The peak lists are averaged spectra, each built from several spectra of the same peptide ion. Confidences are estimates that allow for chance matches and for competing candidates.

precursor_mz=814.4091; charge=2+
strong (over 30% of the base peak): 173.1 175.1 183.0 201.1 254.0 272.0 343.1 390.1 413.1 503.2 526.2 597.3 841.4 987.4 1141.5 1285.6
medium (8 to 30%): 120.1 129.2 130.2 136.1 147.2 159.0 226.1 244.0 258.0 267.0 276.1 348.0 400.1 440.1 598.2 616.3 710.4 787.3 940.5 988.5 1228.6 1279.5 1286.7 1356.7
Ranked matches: {"[Acetyl]-ASAAGSSNVMLAIHEK": 0.99}
Mods: acetylation on the N-terminus | Calculated monoisotopic mass: 1626.8036 Da | Backbone bonds with an ion: 13 of 15
Fragment matches: 147.2 = y1, 173.1 = a2, 183.0 = b2-18, 201.1 = b2, 244.0 = a3, 254.0 = b3-18, 258.0 = y2-18, 272.0 = b3, 276.1 = y2, 343.1 = b4, 400.1 = b5, 413.1 = y3, 526.2 = y4, 597.3 = y5, 598.2 = y5 13C, 710.4 = y6, 787.3 = b9, 841.4 = y7, 940.5 = y8, 1141.5 = y10, 1228.6 = y11, 1285.6 = y12, 1286.7 = y12 13C, 1356.7 = y13

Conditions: Species of origin: Zea mays. The fragments were produced by HCD. The fragment scans are low resolution (about ±0.5 m/z).